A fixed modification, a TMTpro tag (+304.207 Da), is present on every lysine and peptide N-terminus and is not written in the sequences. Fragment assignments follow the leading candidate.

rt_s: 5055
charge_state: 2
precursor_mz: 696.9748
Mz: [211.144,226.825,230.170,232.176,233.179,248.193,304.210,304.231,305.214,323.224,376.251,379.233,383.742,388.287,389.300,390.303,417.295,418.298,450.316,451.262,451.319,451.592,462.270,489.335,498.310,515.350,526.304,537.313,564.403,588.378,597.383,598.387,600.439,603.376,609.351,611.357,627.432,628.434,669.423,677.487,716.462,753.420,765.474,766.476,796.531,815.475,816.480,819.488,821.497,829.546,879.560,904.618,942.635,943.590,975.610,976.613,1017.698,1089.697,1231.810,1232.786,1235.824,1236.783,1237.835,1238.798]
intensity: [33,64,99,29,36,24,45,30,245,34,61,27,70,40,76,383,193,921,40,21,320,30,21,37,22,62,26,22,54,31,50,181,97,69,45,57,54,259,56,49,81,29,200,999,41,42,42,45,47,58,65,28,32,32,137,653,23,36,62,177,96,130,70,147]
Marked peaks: 305.214 = intact tag, 376.251 = b1, 451.319 = y1, 489.335 = b2, 564.403 = y2, 603.376 = b3, 677.487 = y3, 716.462 = b4, 829.546 = b5, 904.618 = y5, 942.635 = b6, 1017.698 = y6
What it could be:
1. ALNILLK - 60%
2. AINLILK - 30%
I/L variants: identical fragment masses.

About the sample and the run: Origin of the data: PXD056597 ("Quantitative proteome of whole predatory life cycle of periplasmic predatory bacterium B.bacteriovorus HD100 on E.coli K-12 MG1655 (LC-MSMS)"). Origin (species): Bdellovibrio bacteriovorus HD100. The sample: strain: HD100 and K-12 MG1655; material: cell pellet; genotype: wild type; medium: Ca/HEPES buffer. Digested with trypsin. The instrument was Orbitrap Fusion Lumos.